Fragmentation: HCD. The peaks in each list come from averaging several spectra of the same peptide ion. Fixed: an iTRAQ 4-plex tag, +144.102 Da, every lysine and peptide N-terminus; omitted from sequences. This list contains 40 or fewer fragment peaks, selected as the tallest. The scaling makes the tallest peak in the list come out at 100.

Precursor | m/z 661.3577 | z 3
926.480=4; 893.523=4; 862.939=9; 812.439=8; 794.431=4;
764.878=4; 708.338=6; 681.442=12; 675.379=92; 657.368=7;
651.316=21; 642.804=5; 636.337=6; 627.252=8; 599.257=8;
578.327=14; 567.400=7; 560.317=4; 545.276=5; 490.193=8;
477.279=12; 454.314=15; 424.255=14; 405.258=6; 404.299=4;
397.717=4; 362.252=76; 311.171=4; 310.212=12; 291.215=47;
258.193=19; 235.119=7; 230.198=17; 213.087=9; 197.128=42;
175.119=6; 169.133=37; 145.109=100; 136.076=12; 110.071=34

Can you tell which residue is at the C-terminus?
Lysine (K).

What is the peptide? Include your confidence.
* IPVINPDYNHPTDAK (prob. 99%)

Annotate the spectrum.
291.215 = y1, 362.252 = y2, 477.279 = y3, 578.327 = y4, 675.379 = y5, 812.439 = y6, 926.480 = y7, 545.276 = y8(2+), 651.316 = y10(2+), 708.338 = y11(2+), 764.878 = y12(2+), 862.939 = y14(2+), 258.193 = b1, 454.314 = b3, 567.400 = b4, 681.442 = b5, 893.523 = b7, 560.317 = y4-18, 657.368 = y5-18, 794.431 = y6-18, 397.717 = y6-18(2+), 642.804 = y10-17(2+), 230.198 = a1, 169.133 = int PV-28, 197.128 = int PV, 213.087 = int PD, 235.119 = int HP, 310.212 = int PVI, 424.255 = int PVIN, 490.193 = int NPDY, 627.252 = int PDYNH, 636.337 = int PVINPD, 110.071 = immonium H, 136.076 = immonium Y, 145.109 = tag ion